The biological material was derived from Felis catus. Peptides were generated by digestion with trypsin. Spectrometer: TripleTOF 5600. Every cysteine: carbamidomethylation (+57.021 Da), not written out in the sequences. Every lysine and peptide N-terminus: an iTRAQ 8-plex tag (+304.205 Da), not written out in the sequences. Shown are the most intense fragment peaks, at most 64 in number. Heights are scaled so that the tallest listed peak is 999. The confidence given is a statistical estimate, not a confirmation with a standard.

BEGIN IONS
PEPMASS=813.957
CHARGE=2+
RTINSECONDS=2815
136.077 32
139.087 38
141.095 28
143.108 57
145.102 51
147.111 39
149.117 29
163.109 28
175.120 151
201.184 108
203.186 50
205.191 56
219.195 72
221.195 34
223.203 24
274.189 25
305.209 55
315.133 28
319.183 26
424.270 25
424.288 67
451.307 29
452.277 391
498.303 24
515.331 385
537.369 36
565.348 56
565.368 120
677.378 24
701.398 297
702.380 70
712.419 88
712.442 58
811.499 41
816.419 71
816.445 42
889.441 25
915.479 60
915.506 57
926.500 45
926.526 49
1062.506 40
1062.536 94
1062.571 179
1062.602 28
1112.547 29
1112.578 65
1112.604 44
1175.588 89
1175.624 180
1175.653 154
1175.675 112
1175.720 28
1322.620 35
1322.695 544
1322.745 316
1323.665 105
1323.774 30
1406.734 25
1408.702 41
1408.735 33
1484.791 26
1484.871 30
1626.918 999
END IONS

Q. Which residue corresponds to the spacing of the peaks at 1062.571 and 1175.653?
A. Gap of 113.082 observed, consistent with residue mass 113.084 for leucine or isoleucine (L/I).

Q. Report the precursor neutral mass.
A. First m/z − 1.00728, then × 2: 1625.899 Da.

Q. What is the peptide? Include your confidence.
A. FLFVDADQIVR
Probability: 99%

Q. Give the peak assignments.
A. 1626.918 precursor+ | 452.277 b1+ | 515.331 y4+ | 701.398 y6+ | 1062.571 y9+ | 1175.653 y10+ | 175.120 y1+ | 565.368 b2+ | 816.419 y7+ | 424.288 a1+ | 915.479 y8+ | 712.442 b3+ | 926.526 b5+ | 1112.604 b7+ | 811.499 b4+ | 537.369 a2+ | 315.133 int(ADQ) | 274.189 y2+ | 498.303 y4-NH3+

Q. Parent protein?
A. UDP-glucose glycoprotein glucosyltransferase 1 (UGGT1, A0ABI7YAP5), residues 1355 to 1365.